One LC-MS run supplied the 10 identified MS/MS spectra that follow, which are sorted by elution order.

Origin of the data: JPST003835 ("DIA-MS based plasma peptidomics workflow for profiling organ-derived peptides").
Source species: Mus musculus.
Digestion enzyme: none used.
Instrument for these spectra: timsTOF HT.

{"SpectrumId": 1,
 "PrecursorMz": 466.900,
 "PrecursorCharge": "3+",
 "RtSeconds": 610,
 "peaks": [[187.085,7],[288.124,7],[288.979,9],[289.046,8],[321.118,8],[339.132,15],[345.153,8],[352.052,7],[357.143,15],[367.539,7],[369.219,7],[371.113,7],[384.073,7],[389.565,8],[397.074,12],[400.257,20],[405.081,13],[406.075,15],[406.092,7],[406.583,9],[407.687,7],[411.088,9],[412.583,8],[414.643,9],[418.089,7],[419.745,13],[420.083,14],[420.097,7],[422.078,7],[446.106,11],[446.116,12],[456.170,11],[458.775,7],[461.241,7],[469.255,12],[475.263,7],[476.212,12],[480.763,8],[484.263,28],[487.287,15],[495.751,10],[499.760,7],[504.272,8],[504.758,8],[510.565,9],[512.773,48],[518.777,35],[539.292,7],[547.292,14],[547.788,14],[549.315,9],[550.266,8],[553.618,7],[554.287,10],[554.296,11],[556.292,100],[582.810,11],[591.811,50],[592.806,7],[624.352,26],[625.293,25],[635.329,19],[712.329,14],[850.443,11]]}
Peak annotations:
m/z 400.257: y4
m/z 487.287: y5
m/z 624.352: y6
m/z 369.219: y7^2+
m/z 419.745: y8^2+
m/z 484.263: y9^2+
m/z 512.773: y10^2+
m/z 556.292: y11^2+
m/z 591.811: y12^2+
m/z 635.329: y13^2+
m/z 288.124: b3
m/z 475.263: y9-18^2+
m/z 547.292: y11-18^2+
m/z 547.788: y11-17^2+
m/z 582.810: y12-18^2+
m/z 357.143: b4-18
Hits: {"ESASGETLHSPKVG": 0.99}
Modifications: none; Calculated monoisotopic mass: 1397.6787 Da; Order not fixed by the main ion series: P11-G14

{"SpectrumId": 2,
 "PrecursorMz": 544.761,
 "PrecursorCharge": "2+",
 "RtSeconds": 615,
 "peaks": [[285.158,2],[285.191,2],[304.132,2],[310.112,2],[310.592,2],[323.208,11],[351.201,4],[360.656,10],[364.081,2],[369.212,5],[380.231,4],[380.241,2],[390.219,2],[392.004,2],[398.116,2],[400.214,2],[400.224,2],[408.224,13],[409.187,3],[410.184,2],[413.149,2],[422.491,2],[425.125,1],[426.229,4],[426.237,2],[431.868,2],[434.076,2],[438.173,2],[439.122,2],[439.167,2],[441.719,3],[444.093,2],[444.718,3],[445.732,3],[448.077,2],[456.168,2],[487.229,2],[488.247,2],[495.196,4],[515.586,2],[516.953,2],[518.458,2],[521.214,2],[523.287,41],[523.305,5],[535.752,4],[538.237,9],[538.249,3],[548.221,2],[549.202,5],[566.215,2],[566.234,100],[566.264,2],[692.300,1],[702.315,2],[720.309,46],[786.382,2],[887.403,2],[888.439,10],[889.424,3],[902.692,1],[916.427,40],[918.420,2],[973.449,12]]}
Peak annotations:
m/z 369.212: y4
m/z 426.237: y5
m/z 523.287: y6
m/z 310.112: b3
m/z 438.173: b4
m/z 495.196: b5
m/z 566.234: b6
m/z 720.309: b8
m/z 360.656: b8^2+
m/z 409.187: b9^2+
m/z 916.427: b10
m/z 973.449: b11
m/z 487.229: b11^2+
m/z 351.201: y4-18
m/z 548.221: b6-18
m/z 549.202: b6-17
m/z 538.237: a6
m/z 888.439: a10
m/z 535.752: p-18^2+
m/z 408.224: int PGPVG
Hits: {"HGDQGAPGPVGP": 0.99}
Modifications: none; Calculated monoisotopic mass: 1087.5047 Da; Order not fixed by the main ion series: H1-D3

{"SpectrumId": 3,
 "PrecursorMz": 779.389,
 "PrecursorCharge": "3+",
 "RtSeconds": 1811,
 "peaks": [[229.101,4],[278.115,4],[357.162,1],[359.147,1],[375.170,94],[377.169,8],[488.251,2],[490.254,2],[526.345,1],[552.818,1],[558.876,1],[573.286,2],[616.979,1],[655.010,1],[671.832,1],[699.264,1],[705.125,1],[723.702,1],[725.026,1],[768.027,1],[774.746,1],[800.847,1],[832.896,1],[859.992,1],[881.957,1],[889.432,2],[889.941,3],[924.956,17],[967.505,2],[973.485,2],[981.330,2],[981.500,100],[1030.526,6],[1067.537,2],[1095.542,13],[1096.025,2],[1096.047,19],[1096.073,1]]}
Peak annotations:
m/z 278.115: y2
m/z 375.170: y3
m/z 488.251: y4
m/z 1067.537: y19^2+
m/z 573.286: b5
m/z 832.896: b15^2+
m/z 889.432: b16^2+
m/z 924.956: b17^2+
m/z 981.500: b18^2+
m/z 1095.542: b20^2+
m/z 229.101: int PM
m/z 889.941: b16^2+ M+1
m/z 1096.047: b20^2+ M+1
Hits: {"TTELQPLHGEESRADIAIPMQ": 0.90}
Modifications: none; Calculated monoisotopic mass: 2335.1478 Da; Order not fixed by the main ion series: E3-Q5, P6-D15

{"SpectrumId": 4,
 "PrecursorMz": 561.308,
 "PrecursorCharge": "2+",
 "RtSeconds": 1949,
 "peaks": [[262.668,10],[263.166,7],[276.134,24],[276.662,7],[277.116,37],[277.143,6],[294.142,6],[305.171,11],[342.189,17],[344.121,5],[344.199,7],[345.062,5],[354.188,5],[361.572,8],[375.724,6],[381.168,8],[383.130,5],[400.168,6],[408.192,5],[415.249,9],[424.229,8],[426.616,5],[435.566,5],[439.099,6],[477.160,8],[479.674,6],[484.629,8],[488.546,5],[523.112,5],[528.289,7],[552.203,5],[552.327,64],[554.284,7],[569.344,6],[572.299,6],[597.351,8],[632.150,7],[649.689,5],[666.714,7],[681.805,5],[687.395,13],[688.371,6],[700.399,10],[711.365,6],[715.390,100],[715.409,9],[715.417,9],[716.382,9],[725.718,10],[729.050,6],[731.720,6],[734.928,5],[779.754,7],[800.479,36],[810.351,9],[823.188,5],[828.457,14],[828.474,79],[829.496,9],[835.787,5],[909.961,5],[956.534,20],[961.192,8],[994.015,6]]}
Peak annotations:
m/z 294.142: y2
m/z 342.189: b3
m/z 552.327: b5
m/z 715.390: b6
m/z 828.474: b7
m/z 956.534: b8
m/z 276.134: y2-18
m/z 277.116: y2-17
m/z 687.395: a6
m/z 800.479: a7
Hits: {"RGQPIYIQF": 0.99}
Modifications: none; Calculated monoisotopic mass: 1120.6029 Da; Order not fixed by the main ion series: R1-Q3, P4-I5

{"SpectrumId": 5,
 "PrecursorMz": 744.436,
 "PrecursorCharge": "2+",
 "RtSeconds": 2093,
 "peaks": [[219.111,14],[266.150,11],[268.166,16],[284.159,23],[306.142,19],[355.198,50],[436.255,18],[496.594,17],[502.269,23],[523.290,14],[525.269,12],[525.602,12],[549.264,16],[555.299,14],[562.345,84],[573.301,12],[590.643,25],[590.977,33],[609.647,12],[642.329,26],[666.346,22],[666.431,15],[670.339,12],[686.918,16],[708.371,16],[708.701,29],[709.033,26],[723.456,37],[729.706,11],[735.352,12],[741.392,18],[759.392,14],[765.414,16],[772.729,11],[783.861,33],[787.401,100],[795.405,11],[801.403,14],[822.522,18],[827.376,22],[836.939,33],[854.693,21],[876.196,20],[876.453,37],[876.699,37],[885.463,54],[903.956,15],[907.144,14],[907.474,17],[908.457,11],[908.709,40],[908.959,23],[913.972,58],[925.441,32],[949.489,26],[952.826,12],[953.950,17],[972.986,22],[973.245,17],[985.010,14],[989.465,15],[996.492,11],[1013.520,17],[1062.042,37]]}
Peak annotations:
m/z 666.431: y6
m/z 723.456: y7
m/z 822.522: y8
m/z 686.918: y14^2+
m/z 666.346: b7
m/z 765.414: b8
m/z 549.264: b6-18
Hits: {"DPPASVVVGPVVVPR": 0.90}
Modifications: none; Calculated monoisotopic mass: 1486.8508 Da; Order not fixed by the main ion series: P2-V7, P10-R15

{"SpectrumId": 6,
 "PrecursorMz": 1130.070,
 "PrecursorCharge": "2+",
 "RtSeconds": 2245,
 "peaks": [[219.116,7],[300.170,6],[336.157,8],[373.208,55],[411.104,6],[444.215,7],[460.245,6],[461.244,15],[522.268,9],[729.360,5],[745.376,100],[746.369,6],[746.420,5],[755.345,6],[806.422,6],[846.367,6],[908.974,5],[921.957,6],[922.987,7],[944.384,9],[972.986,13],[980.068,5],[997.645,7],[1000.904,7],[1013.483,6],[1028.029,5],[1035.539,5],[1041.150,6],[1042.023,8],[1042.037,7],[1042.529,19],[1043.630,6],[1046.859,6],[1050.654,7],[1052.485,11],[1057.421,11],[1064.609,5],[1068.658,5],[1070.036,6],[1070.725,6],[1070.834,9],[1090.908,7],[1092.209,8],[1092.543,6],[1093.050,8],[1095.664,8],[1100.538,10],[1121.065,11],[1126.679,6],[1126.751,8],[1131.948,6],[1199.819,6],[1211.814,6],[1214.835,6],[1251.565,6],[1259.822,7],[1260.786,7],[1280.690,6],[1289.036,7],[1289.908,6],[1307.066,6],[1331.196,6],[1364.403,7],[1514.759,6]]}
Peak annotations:
m/z 373.208: y4
m/z 460.245: y5
m/z 745.376: y8
m/z 444.215: b4
m/z 1514.759: b13
m/z 806.422: b14^2+
m/z 1042.023: b19^2+
m/z 1092.543: b20^2+
m/z 1121.065: p-18^2+
m/z 1093.050: b20^2+ M+1
Hits: {"TDVQDNSISVRWLPSTSPVTG": 0.90}
Modifications: none; Calculated monoisotopic mass: 2258.1179 Da; Order not fixed by the main ion series: T1-Q4, D5-L13, S15-T16, P18-V19

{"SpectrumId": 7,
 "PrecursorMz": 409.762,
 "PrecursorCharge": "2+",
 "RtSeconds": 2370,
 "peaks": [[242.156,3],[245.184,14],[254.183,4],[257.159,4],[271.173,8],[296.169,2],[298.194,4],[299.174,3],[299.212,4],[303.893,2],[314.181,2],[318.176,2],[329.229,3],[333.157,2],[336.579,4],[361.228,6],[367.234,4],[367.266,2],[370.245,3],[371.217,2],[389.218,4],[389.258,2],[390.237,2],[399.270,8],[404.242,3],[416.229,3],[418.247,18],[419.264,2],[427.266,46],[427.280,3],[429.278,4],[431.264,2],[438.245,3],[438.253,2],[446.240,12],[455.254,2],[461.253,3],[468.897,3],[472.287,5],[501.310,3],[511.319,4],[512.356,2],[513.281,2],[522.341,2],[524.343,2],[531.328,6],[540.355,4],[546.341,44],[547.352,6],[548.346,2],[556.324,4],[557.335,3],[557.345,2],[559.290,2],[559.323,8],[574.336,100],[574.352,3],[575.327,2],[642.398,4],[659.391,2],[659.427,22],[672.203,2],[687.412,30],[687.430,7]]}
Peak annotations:
m/z 245.184: y2
m/z 257.159: b3
m/z 314.181: b4
m/z 427.266: b5
m/z 574.336: b6
m/z 687.412: b7
m/z 296.169: b4-18
m/z 556.324: b6-18
m/z 399.270: a5
m/z 318.176: int GLF
m/z 389.218: int AGLF
m/z 431.264: int GLFL
Hits: {"KGAGLFLL": 0.95}
Modifications: none; Calculated monoisotopic mass: 817.5062 Da; Order not fixed by the main ion series: K1-A3

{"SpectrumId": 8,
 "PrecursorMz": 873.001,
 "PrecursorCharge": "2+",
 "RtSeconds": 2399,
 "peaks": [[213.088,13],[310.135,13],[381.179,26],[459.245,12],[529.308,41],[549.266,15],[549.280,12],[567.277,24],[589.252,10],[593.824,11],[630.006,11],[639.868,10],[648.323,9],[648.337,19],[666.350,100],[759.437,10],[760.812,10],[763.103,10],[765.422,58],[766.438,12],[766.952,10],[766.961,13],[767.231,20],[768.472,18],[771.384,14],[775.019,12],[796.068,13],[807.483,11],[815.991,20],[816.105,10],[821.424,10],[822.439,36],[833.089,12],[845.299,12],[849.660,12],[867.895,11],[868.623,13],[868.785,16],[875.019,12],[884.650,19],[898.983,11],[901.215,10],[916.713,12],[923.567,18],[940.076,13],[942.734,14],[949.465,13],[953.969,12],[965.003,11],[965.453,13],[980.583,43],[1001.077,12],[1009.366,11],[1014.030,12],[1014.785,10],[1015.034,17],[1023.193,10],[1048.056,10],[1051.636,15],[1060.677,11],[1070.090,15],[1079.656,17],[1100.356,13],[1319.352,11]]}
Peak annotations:
m/z 529.308: y5
m/z 923.567: y9
m/z 980.583: y10
m/z 1079.656: y11
m/z 766.961: y16^2+
m/z 213.088: b2
m/z 310.135: b3
m/z 381.179: b4
m/z 567.277: b6
m/z 666.350: b7
m/z 765.422: b8
m/z 822.439: b9
m/z 549.266: b6-18
m/z 648.337: b7-18
Hits: {"DPPASVVVGPVVVPRGLS": 0.90}
Modifications: none; Calculated monoisotopic mass: 1743.9883 Da; Order not fixed by the main ion series: D1-P2, S5-V6, P10-V13, P14-S18

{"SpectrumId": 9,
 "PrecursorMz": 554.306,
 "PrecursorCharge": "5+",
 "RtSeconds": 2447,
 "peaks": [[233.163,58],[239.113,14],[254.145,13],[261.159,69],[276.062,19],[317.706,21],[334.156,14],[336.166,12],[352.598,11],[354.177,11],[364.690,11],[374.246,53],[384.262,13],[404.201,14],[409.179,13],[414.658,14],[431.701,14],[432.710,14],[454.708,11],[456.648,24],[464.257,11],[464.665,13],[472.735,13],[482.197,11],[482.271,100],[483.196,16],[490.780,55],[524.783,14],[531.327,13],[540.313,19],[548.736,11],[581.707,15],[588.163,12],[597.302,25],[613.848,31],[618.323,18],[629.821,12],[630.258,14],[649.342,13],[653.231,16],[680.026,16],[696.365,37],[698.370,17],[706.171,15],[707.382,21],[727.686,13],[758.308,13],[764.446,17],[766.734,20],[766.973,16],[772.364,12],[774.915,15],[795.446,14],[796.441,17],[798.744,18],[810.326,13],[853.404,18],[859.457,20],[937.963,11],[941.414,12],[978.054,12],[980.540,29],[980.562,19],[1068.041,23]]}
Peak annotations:
m/z 482.271: y4
m/z 597.302: y5
m/z 696.365: y6
m/z 795.446: y7
m/z 980.562: y9
m/z 490.780: y9^2+
m/z 540.313: y10^2+
m/z 613.848: y11^2+
m/z 798.744: y21^3+
m/z 261.159: b2
m/z 374.246: b3
m/z 464.257: y4-18
m/z 233.163: a2
m/z 336.166: int PTH
m/z 384.262: int VGKV
m/z 482.197: int EHSQ
Hits: {"LFIIFEEHSQSPLFVGKVVDPTHK": 0.90}
Modifications: none; Calculated monoisotopic mass: 2766.4745 Da; Order not fixed by the main ion series: L1-F2, I4-L13, G16-K17, P21-K24

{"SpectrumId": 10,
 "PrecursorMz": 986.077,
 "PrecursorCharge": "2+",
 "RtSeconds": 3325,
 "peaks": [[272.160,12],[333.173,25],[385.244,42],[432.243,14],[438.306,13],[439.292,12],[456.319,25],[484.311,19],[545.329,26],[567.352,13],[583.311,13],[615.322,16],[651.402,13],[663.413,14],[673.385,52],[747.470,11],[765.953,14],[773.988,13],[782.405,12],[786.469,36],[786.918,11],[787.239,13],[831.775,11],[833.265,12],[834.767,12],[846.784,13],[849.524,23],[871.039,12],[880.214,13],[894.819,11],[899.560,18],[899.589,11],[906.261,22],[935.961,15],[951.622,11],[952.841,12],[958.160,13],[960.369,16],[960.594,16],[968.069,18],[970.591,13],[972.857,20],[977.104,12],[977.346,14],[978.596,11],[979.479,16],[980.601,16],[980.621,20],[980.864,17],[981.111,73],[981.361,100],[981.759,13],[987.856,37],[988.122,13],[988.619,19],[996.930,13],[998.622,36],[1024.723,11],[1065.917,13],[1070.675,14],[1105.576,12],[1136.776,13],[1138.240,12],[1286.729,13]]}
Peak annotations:
m/z 333.173: y3
m/z 432.243: y4
m/z 545.329: y5
m/z 673.385: y6
m/z 786.469: y7
m/z 899.560: y8
m/z 998.622: y9
m/z 272.160: b3
m/z 385.244: b4
m/z 484.311: b5
m/z 980.621: y9-18
m/z 567.352: b6-18
m/z 456.319: a5
Hits: {"TGIIVTTSEAVLLQLVADK": 0.99}
Modifications: none; Calculated monoisotopic mass: 1970.1300 Da; Order not fixed by the main ion series: T1-I3, T6-A10, A17-K19